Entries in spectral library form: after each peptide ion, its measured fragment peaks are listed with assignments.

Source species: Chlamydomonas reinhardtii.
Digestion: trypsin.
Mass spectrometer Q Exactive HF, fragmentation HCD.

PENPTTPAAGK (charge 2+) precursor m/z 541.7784
110.072, Intensität 44
112.087, Intensität 7
115.087, Intensität 8
122.072, Intensität 8
129.066, Intensität 7
129.103, Intensität 46 y1-H2O
130.087, Intensität 15 y1-NH3
133.061, Intensität 19
136.076, Intensität 27
141.102, Intensität 11
147.113, Intensität 26 y1
156.077, Intensität 8
157.134, Intensität 12
158.093, Intensität 8
167.093, Intensität 21
169.098, Intensität 12
175.119, Intensität 42
178.061, Intensität 19
183.113, Intensität 7
185.129, Intensität 17
195.088, Intensität 65
199.108, Intensität 93 a2
200.139, Intensität 17
204.134, Intensität 21 y2
209.104, Intensität 16
212.102, Intensität 7
227.102, Intensität 100 b2
228.134, Intensität 8
230.114, Intensität 19
234.144, Intensität 7
240.134, Intensität 10 int(PAA)
247.109, Intensität 20
256.166, Intensität 10
272.172, Intensität 19
275.171, Intensität 20 y3
280.140, Intensität 8
282.144, Intensität 9
288.203, Intensität 53
326.128, Intensität 18
341.145, Intensität 50 b3
371.708, Intensität 11 y8 2+
375.166, Intensität 13
378.199, Intensität 8
425.250, Intensität 7
443.261, Intensität 86 y5
518.267, Intensität 13
519.272, Intensität 15
525.745, Intensität 8
544.311, Intensität 17 y6
617.332, Intensität 9
618.338, Intensität 15
645.354, Intensität 10 y7
685.327, Intensität 15
689.360, Intensität 8
742.409, Intensität 52 y8
749.320, Intensität 9
754.387, Intensität 7
755.394, Intensität 7
756.370, Intensität 8
760.395, Intensität 26
856.456, Intensität 30 y9
891.435, Intensität 34
985.483, Intensität 8
996.464, Intensität 12
Confidence: near certain

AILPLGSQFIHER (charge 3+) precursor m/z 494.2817
100.076, Intensität 7
101.071, Intensität 26 Q immonium
110.072, Intensität 17 H immonium
120.081, Intensität 96 F immonium
129.066, Intensität 8
129.102, Intensität 6
130.065, Intensität 11
131.070, Intensität 8
132.102, Intensität 7
133.086, Intensität 6
136.076, Intensität 20
145.097, Intensität 10
147.102, Intensität 17
151.052, Intensität 8
157.134, Intensität 100 a2
159.092, Intensität 48
170.060, Intensität 10
173.092, Intensität 12
175.119, Intensität 32 y1
182.081, Intensität 11
183.149, Intensität 92 int(LP-CO)
185.129, Intensität 79 b2
199.181, Intensität 19
211.144, Intensität 38 int(LP)
213.086, Intensität 7
226.119, Intensität 6
237.134, Intensität 6
242.149, Intensität 6
243.133, Intensität 8
254.149, Intensität 9
268.166, Intensität 13 int(PLG)
272.160, Intensität 14
288.203, Intensität 20
304.161, Intensität 13 y2
315.635, Intensität 11
342.155, Intensität 8
342.186, Intensität 7 y5-H2O 2+
346.183, Intensität 40
381.693, Intensität 12
395.212, Intensität 15 y10 3+
441.221, Intensität 38 y3
444.200, Intensität 6
458.735, Intensität 7 y7 2+
461.210, Intensität 38
482.281, Intensität 12
487.246, Intensität 24 y8 2+
524.260, Intensität 6
543.789, Intensität 14 y9 2+
550.297, Intensität 8
554.303, Intensität 17 y4
592.314, Intensität 24 y10 2+
647.288, Intensität 21
665.328, Intensität 9
671.330, Intensität 6
689.343, Intensität 9
701.373, Intensität 20 y5
728.348, Intensität 14
762.375, Intensität 16
827.420, Intensität 19
829.423, Intensität 8 y6
916.456, Intensität 8 y7
926.485, Intensität 11
973.484, Intensität 55 y8
1086.565, Intensität 24 y9
Confidence: near certain

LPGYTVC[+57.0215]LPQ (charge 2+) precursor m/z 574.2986
101.072, Intensität 7 Q immonium
102.056, Intensität 4
104.053, Intensität 3
110.072, Intensität 18
115.087, Intensität 5
120.081, Intensität 20
129.102, Intensität 15
130.050, Intensität 8 y1-NH3
130.065, Intensität 5
130.086, Intensität 5
131.070, Intensität 5
133.043, Intensität 10 C(cam) immonium
136.076, Intensität 19 Y immonium
143.118, Intensität 6
147.076, Intensität 36 y1
147.101, Intensität 12
147.113, Intensität 8
149.081, Intensität 3
155.082, Intensität 5 int(PG)
156.077, Intensität 4
157.133, Intensität 4
159.077, Intensität 3
159.092, Intensität 12
169.134, Intensität 3
171.113, Intensität 4
175.119, Intensität 10
183.150, Intensität 13 a2
185.092, Intensität 5
185.129, Intensität 3
187.144, Intensität 5
197.128, Intensität 4
201.124, Intensität 5 int(TV)
204.134, Intensität 3
211.144, Intensität 5 b2
213.087, Intensität 3
215.139, Intensität 5
226.119, Intensität 3 y2-H2O
227.102, Intensität 13 y2-NH3
244.129, Intensität 100 y2
249.160, Intensität 3
268.165, Intensität 3 b3
272.173, Intensität 5
275.171, Intensität 3
290.150, Intensität 4
318.145, Intensität 7 int(PGY)
345.213, Intensität 5
401.182, Intensität 13
419.189, Intensität 5
472.248, Intensität 7
490.262, Intensität 3
500.250, Intensität 6
518.261, Intensität 6 int(PGYTV)
532.275, Intensität 3 b5
595.251, Intensität 3
603.340, Intensität 3
631.341, Intensität 4 b6
662.350, Intensität 3
700.355, Intensität 5
754.343, Intensität 3
763.376, Intensität 4 a7
773.365, Intensität 4 b7-H2O
791.377, Intensität 4 b7
792.370, Intensität 3
938.479, Intensität 3
Confidence: very likely